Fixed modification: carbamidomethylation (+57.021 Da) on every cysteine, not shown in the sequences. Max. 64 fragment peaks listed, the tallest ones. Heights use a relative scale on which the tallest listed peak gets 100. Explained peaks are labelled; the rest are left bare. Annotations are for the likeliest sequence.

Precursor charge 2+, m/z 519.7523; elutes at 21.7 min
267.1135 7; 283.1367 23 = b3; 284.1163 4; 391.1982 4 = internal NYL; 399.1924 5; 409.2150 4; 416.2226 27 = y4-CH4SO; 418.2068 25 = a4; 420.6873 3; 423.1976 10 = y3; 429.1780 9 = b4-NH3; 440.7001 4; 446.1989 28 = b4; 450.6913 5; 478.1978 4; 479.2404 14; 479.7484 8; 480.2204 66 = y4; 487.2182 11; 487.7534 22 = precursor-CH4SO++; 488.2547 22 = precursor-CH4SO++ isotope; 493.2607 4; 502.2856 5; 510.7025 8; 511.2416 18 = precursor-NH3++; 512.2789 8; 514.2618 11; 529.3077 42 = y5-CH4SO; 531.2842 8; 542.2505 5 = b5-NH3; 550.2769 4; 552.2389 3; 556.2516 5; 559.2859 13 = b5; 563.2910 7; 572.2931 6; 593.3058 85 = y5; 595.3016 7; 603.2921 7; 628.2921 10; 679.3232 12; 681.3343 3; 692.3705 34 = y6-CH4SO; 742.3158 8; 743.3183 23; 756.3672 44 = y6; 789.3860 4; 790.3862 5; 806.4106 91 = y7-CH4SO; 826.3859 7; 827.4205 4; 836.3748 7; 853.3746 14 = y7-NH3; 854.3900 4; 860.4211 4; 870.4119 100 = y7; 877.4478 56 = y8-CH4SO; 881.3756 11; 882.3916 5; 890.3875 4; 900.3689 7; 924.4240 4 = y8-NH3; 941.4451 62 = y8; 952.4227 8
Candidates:
#1 PANYLGTM[Oxidation]R [99%]
Modified residues: oxidation on M8
Precursor error: -6.1 ppm
Cleavages seen: 6 of 8
Neutral mass: 1037.490 Da
Residues whose order the peaks leave open: T7-R9

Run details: The sample was obtained from Mycobacterium phage Bxb1. Highly purified mycobacteriophage Bxb1 particles were digested to identify the proteins associated with the phage particle. A single run of purified phage particles was analysed. Pelleted phage particles lysed in 5% SDS/TEAB, S-trap trypsin digestion, desalting; nanoElute 2 with Aurora C18 column, 60 min gradient, timsTOF Pro 2 DDA-PASEF. Experimental condition: material: purified phage particles; extract: SDS lysate, S-trap tryptic digest. Digest: trypsin. Measurements were performed with timsTOF Pro 2 as the instrument.